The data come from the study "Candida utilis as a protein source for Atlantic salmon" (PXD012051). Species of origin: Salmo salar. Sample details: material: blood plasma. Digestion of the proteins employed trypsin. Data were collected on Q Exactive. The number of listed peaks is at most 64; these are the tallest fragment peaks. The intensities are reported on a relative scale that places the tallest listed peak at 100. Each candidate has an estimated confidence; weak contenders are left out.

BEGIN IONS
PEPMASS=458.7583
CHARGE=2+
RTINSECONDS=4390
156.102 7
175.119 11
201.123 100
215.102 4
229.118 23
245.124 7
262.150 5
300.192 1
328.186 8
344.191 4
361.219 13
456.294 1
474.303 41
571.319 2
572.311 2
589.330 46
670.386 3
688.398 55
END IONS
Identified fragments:
| m/z | ion |
|---|---|
| 175.119 | y1 +R |
| 262.150 | y2 +S |
| 361.219 | y3 +V |
| 474.303 | y4 +I |
| 589.330 | y5 +D |
| 688.398 | y6 +V |
| 229.118 | b2 +DI |
| 328.186 | b3 +V |
| 245.124 | y2-NH3 |
| 344.191 | y3-NH3 |
| 456.294 | y4-H2O |
| 571.319 | y5-H2O |
| 670.386 | y6-H2O |
| 201.123 | a2 |
| 300.192 | a3 |
| 215.102 | internal VD |
Peptide: DIVDIVSR [0.99]
Monoisotopic mass: 915.5025 Da | Bonds covered: 6 of 7